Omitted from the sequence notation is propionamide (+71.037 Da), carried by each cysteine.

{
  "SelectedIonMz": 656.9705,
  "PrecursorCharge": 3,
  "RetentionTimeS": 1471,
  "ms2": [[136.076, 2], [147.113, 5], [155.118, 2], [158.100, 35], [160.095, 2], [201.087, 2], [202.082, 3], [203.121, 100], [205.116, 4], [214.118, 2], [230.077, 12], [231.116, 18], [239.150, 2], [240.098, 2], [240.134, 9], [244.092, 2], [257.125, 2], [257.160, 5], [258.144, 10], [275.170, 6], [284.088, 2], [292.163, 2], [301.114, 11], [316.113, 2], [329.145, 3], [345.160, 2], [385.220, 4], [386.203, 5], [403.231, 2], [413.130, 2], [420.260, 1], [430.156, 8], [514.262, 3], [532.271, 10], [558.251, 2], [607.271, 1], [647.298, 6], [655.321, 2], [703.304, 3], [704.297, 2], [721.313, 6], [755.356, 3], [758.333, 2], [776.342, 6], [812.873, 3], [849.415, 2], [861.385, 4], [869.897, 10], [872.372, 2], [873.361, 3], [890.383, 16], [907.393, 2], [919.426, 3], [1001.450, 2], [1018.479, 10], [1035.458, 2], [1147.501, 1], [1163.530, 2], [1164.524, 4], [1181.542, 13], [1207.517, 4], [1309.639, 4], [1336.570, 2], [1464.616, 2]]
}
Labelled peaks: {"147.113": "y(1) +K", "275.170": "y(2) +Q", "403.231": "y(3) +Q", "532.271": "y(4) +E", "647.298": "y(5) +D", "776.342": "y(6) +E", "890.383": "y(7) +N", "1018.479": "y(8) +K", "1181.542": "y(9) +Y", "1309.639": "y(10) +K", "655.321": "y(10)^2+", "755.356": "y(12)^2+ +AE", "812.873": "y(13)^2+ +D", "869.897": "y(14)^2+ +N", "919.426": "y(15)^2+ +V", "231.116": "b(2) +MV", "345.160": "b(3) +N", "257.160": "y(2)-H2O", "258.144": "y(2)-NH3", "385.220": "y(3)-H2O", "386.203": "y(3)-NH3", "514.262": "y(4)-H2O", "758.333": "y(6)-H2O", "872.372": "y(7)-H2O", "873.361": "y(7)-NH3", "1001.450": "y(8)-NH3", "1163.530": "y(9)-H2O", "1164.524": "y(9)-NH3", "861.385": "y(14)-NH3^2+", "203.121": "a(2)", "201.087": "internal AE", "202.082": "internal ND-CO", "214.118": "internal VN", "230.077": "internal ND", "244.092": "internal NE", "257.125": "internal QQ", "292.163": "internal KY", "301.114": "internal NDA", "316.113": "internal DAE", "329.145": "internal VND", "420.260": "internal KYK", "430.156": "internal NDAE", "136.076": "immonium Y"}
Candidates, best first:
1. MVNDAEKYKNEDEQQK	confident, 99%
PTMs: none
Formula: C81H129N23O32S
Theoretical neutral mass: 1967.8895 Da
Precursor error: +0.1 ppm
Matched intensity: 78%
Backbone bonds with an ion: 14 of 15
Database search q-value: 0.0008
Precursor neutral mass: 1967.890 Da

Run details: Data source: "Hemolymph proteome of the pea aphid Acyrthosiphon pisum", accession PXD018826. Species: Acyrthosiphon pisum. Recorded for this sample: strain: LL01; material: hemolymph; extract: hemolymph supernatant, 2D gel spot, trypsin digest; fraction: 2D gel spot 7. The protease used was trypsin. The instrument was Q Exactive.